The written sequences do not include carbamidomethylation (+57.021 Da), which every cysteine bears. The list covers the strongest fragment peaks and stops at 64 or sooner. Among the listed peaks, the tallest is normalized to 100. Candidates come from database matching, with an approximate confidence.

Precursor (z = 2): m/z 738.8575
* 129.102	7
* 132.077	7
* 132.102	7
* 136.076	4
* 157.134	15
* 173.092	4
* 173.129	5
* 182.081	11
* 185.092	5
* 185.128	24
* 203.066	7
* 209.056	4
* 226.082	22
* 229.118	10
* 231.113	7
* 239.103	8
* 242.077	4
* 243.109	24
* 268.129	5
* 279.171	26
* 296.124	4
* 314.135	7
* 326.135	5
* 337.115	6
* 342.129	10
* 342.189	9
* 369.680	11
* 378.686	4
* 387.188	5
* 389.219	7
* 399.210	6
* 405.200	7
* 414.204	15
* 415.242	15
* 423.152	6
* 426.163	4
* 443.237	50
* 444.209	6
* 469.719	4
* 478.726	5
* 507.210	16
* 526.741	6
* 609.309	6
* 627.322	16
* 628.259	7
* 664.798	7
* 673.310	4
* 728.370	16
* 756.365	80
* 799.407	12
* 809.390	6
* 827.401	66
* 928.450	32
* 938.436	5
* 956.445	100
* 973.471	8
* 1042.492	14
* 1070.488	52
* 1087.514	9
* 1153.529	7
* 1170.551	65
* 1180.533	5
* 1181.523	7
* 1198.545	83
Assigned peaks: {"y1 +L": 132.10, "y2 +F": 279.17, "b3 +RGQ": 342.19, "b4 +T": 443.24, "b6 +PS": 627.32, "b7 +E": 756.37, "b7++": 378.69, "b8 +A": 827.40, "b8++": 414.20, "b9 +E": 956.45, "b9++": 478.73, "b10 +N": 1070.49, "b11 +Q": 1198.55, "b12++ +F": 673.31, "y3-H2O": 389.22, "b6-H2O": 609.31, "b7-H2O++": 369.68, "b8-H2O": 809.39, "b8-H2O++": 405.20, "b9-H2O": 938.44, "b9-H2O++": 469.72, "b10-H2O++": 526.74, "b11-H2O": 1180.53, "b11-NH3": 1181.52, "b12-NH3++": 664.80, "a4": 415.24, "a7": 728.37, "a8": 799.41, "a9": 928.45, "a10": 1042.49, "a11": 1170.55, "internal PS": 185.09, "internal NQ": 243.11, "internal PSE-H2O": 296.12, "internal PSE": 314.14, "internal PSEAEN": 628.26}
Best hit: RGQTPSEAENQFL
Confidence: 99%
Mass error: -0.0 ppm
Cleavages seen: 9 of 12
Termini: one end was not made by the enzyme
Order not fixed by the main ion series: R1-Q3, P5-S6

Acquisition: The sample was sourced from Caenorhabditis elegans. Recorded for this sample: strain: syp-4::ha(ie29); gfp::cosa-1(meIs8); genotype: HA-tagged SYP-4, GFP-tagged COSA-1; material: meiotic nuclei from germline; time: young adult (48 hours after L1); medium: peptone-enriched nematode growth medium with E. coli OP50; treatment: bait: anti-HA antibody (SYP-4::HA); extract: anti-HA immunoprecipitation, in-gel digestion. Proteolysis: chymotrypsin.